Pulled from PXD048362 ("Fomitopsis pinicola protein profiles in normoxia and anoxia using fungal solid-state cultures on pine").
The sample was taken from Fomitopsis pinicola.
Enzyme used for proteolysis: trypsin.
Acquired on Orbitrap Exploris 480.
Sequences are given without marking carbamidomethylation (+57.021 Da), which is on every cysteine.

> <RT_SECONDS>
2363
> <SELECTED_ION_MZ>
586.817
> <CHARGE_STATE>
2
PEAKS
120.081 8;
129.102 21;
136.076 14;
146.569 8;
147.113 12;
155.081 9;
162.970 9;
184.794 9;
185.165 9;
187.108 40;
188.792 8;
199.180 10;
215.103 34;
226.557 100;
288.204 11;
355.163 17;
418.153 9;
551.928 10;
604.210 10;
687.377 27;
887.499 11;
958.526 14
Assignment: DVASIVGAGQQK 0.90
Mods: none
Calculated mass: 1171.6197 Da
Explained intensity: 44%
Backbone bonds with an ion: 4 of 11
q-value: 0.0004
From protein: SCD domain-containing protein (FOMPIDRAFT_1116844, S8EG01)
Position in protein: 577-588
Neutral mass: 1171.619 Da
Order not shown by the fragments: D1-V2, S4-I5, V6-Q11
Fragment assignments: [(147.113, "y1"), (687.377, "y7"), (887.499, "y9"), (958.526, "y10"), (215.103, "b2"), (129.102, "y1-H2O"), (355.163, "b4-H2O"), (187.108, "a2")]